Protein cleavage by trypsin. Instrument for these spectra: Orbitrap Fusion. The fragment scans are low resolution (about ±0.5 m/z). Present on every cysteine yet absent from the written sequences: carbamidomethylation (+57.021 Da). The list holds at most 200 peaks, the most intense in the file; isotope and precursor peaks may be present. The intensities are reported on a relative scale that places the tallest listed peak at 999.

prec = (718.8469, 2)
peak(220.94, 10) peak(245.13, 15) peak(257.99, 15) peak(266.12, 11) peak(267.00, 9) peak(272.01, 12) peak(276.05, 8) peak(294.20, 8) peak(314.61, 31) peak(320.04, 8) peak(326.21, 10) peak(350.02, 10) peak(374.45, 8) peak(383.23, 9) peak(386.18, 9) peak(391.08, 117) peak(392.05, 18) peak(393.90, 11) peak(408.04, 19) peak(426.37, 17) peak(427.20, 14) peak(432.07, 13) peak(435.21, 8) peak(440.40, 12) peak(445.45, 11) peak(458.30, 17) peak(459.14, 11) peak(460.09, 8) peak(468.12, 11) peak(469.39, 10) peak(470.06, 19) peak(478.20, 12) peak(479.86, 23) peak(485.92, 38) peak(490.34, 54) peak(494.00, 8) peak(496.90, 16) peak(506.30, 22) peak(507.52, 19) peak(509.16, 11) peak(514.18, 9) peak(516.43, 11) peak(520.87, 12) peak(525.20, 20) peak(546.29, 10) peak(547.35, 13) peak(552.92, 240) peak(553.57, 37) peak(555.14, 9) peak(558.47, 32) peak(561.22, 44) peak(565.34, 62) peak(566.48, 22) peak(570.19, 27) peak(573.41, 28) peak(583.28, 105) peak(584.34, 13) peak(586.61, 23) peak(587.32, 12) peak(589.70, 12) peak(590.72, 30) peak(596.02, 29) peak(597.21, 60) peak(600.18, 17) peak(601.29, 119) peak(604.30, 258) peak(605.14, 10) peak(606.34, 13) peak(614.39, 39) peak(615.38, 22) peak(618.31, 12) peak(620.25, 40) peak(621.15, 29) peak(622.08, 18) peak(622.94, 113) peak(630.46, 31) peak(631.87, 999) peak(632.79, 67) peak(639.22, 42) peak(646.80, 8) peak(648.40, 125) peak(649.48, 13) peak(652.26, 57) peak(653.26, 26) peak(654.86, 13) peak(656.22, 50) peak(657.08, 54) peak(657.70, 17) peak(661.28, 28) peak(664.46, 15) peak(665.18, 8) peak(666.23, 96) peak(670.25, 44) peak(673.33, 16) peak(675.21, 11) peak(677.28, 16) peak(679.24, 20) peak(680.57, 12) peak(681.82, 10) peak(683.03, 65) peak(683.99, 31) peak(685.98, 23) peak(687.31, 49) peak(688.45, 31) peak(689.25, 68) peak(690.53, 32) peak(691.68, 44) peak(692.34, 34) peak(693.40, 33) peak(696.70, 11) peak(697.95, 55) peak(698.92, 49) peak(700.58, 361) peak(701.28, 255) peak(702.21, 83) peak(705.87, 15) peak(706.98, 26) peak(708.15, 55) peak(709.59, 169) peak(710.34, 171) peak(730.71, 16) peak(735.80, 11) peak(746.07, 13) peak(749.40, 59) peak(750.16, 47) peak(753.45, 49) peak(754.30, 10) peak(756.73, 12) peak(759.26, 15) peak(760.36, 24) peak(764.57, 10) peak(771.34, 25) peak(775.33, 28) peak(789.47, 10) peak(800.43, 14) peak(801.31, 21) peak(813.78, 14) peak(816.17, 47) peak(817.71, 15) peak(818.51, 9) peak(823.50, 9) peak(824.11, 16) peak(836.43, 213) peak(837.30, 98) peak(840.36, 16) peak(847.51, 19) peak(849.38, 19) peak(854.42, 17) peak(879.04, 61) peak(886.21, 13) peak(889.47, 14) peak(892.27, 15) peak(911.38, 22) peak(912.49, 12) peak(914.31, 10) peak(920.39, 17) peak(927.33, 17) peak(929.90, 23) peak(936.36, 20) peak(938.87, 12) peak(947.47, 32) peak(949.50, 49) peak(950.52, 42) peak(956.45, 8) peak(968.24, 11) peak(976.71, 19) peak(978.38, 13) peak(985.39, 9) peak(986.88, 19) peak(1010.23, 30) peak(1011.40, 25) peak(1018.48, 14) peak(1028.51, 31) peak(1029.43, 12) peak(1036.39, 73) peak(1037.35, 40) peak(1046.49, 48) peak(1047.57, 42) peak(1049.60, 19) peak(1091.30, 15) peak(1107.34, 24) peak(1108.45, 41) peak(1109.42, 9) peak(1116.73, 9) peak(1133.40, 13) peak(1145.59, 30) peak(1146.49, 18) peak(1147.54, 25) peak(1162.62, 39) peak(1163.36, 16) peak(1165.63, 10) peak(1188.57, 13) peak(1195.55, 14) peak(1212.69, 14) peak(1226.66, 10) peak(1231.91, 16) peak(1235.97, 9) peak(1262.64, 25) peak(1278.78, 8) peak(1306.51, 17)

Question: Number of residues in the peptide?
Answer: Length: 14 residues.

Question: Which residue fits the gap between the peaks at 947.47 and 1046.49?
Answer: Between the peaks lies a gap of 99.02, matching valine (V), for which the residue mass is 99.07.

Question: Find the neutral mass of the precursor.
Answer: Mass (neutral) 1435.679 Da, computed as (m/z − 1.00728) × 2.

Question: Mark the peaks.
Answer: 391.08 (y3), 392.05 (y3 M+1), 490.34 (y4), 561.22 (y5), 583.28 (b6-H2O), 584.34 (b6-H2O M+1), 601.29 (b6), 622.94 (y12-H2O²⁺), 631.87 (y12²⁺), 648.40 (y6), 649.48 (y6 M+1), 670.25 (b7-H2O), 709.59 (p-H2O²⁺), 749.40 (y7), 771.34 (b8-H2O), 836.43 (y8), 837.30 (y8 M+1), 947.47 (b10), 949.50 (y9), 1028.51 (b11-H2O), 1029.43 (b11-H2O M+1), 1046.49 (b11), 1147.54 (y11-H2O)

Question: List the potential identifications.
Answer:
- SSPESLSTSAVSER - 99%